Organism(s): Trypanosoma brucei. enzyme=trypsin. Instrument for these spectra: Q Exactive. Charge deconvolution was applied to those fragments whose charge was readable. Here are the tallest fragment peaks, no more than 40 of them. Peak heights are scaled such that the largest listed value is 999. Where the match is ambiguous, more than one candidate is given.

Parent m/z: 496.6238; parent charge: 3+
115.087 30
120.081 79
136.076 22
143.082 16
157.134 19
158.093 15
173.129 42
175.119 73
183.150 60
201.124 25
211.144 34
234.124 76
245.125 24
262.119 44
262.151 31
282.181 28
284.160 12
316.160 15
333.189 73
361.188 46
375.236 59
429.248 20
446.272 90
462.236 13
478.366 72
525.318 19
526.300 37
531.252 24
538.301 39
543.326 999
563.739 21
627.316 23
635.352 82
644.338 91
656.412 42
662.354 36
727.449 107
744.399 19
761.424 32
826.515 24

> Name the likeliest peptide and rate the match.
NFVTSLVAIPLASR
Probability: 0.99

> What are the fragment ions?
y5+ at 543.33, y7+ at 727.45, b6-H2O+ at 644.34, y4+ at 446.27, Imm-F at 120.08, a2+ at 234.12, y1+ at 175.12, y3+ at 333.19, int IP-CO at 183.15, b3+ at 361.19, b2+ at 262.12, y6+ at 656.41, int VT-CO at 173.13, y5-NH3+ at 526.30, b6+ at 662.35, int IP at 211.14, b7+ at 761.42, y2+ at 262.15, int AIP at 282.18, int VT at 201.12, b5-H2O+ at 531.25, y2-NH3+ at 245.13, y8+ at 826.52, y4-NH3+ at 429.25, b7-NH3+ at 744.40, y5-H2O+ at 525.32, y1-NH3+ at 158.09, y3-NH3+ at 316.16, b4+ at 462.24

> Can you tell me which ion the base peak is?
What appears at m/z 543.326 is y5+, namely the last 5 residues (PLASR), charge 1+.

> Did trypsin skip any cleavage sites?
None were missed.